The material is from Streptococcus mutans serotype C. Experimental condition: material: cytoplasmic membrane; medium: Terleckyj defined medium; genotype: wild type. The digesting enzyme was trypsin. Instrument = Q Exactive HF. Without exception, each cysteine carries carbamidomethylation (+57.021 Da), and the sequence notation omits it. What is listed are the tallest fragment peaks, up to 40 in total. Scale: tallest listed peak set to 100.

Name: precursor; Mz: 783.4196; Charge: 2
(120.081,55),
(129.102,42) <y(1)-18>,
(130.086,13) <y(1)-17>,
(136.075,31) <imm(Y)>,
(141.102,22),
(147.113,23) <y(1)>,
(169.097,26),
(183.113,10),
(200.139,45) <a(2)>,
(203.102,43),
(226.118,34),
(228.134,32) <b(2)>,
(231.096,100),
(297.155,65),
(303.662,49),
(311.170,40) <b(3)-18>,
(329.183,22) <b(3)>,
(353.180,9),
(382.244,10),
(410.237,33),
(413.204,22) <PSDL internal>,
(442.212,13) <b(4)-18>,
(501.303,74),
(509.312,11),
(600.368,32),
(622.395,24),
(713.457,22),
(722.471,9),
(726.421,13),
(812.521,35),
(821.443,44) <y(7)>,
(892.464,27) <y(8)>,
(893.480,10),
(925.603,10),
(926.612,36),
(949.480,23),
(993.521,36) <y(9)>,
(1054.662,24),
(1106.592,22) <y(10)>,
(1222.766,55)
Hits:
* NLTMLTAPSDLVYK: almost certain, 99%
Modified residues: none; Molecular formula: C70H116N16O22S; Calculated mass: 1564.8171 Da; Explained intensity: 33%; Bonds covered: 7 of 13; From protein: histidine kinase (mbrD, Q8VUG9); Protein positions: 77-90; Species: Streptococcus mutans; Precursor neutral mass: 1564.825 Da; Residues the ladder does not order: N1-L2, P8-Y13